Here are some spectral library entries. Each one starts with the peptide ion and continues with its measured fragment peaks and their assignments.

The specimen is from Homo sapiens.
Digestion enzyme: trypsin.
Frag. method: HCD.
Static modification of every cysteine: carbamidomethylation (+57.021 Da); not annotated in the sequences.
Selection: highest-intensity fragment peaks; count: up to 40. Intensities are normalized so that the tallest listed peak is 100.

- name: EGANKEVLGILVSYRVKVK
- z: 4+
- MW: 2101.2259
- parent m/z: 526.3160
idx | Mass | abundance | label
1 | 129.103 | 20 | y_1-H2O
2 | 130.087 | 7 | y_1-NH3
3 | 143.118 | 18 | internal LG-CO
4 | 147.113 | 14 | y_1
5 | 171.113 | 12 | internal LG
6 | 185.166 | 13 | 
7 | 226.119 | 6 | 
8 | 246.182 | 12 | y_2
9 | 284.198 | 21 | internal LGI
10 | 354.142 | 7 | b_4-H2O
11 | 440.276 | 11 | y_7^2+
12 | 465.211 | 9 | 
13 | 482.237 | 9 | b_5-H2O
14 | 489.810 | 35 | y_8^2+
15 | 537.349 | 8 | y_9-H2O^2+
16 | 546.353 | 66 | y_9^2+
17 | 558.353 | 7 | 
18 | 593.270 | 13 | 
19 | 594.265 | 7 | 
20 | 602.895 | 16 | y_10^2+
21 | 611.281 | 45 | b_6-H2O
22 | 622.399 | 7 | y_11-H2O^2+
23 | 622.899 | 8 | y_11-NH3^2+
24 | 629.291 | 8 | b_6
25 | 631.405 | 100 | y_11^2+
26 | 634.371 | 7 | 
27 | 682.353 | 7 | 
28 | 687.948 | 26 | y_12^2+
29 | 692.337 | 8 | 
30 | 693.329 | 8 | 
31 | 710.349 | 58 | b_7-H2O
32 | 728.360 | 15 | b_7
33 | 733.439 | 11 | 
34 | 792.511 | 6 | y_6
35 | 846.526 | 7 | 
36 | 879.545 | 35 | y_7
37 | 945.592 | 5 | 
38 | 978.613 | 22 | y_8
39 | 1016.629 | 9 | 
40 | 1091.697 | 10 | y_9
END
Confidence: firm, 99%

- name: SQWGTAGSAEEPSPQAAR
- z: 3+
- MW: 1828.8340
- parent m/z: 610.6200
idx | Mass | abundance | label
1 | 157.097 | 5 | internal PS-CO
2 | 159.091 | 6 | immonium W
3 | 175.119 | 5 | y_1
4 | 181.061 | 4 | 
5 | 185.092 | 7 | internal PS
6 | 201.087 | 6 | internal AE
7 | 201.124 | 4 | 
8 | 216.098 | 16 | b_2
9 | 239.095 | 5 | 
10 | 241.080 | 4 | internal EE-H2O
11 | 259.092 | 5 | internal EE
12 | 271.656 | 21 | y_5^2+
13 | 284.009 | 4 | 
14 | 299.061 | 6 | 
15 | 317.193 | 6 | y_3
16 | 323.170 | 4 | 
17 | 355.069 | 26 | 
18 | 363.698 | 19 | y_7^2+
19 | 402.175 | 3 | b_3
20 | 445.257 | 3 | 
21 | 465.961 | 3 | 
22 | 496.985 | 7 | 
23 | 507.974 | 6 | 
24 | 509.989 | 4 | 
25 | 542.233 | 3 | b_5-H2O
26 | 542.305 | 33 | y_5
27 | 600.815 | 5 | 
28 | 613.273 | 5 | b_6-H2O
29 | 629.336 | 11 | y_6
30 | 631.282 | 3 | b_6
31 | 708.376 | 5 | y_7-H2O
32 | 726.388 | 100 | y_7
33 | 757.324 | 5 | b_8-H2O
34 | 789.378 | 9 | 
35 | 806.402 | 9 | 
36 | 828.358 | 5 | b_9-H2O
37 | 837.422 | 3 | y_8-H2O
38 | 855.432 | 10 | y_8
39 | 957.402 | 3 | b_10-H2O
40 | 984.478 | 6 | y_9
END
Confidence: firm, 99%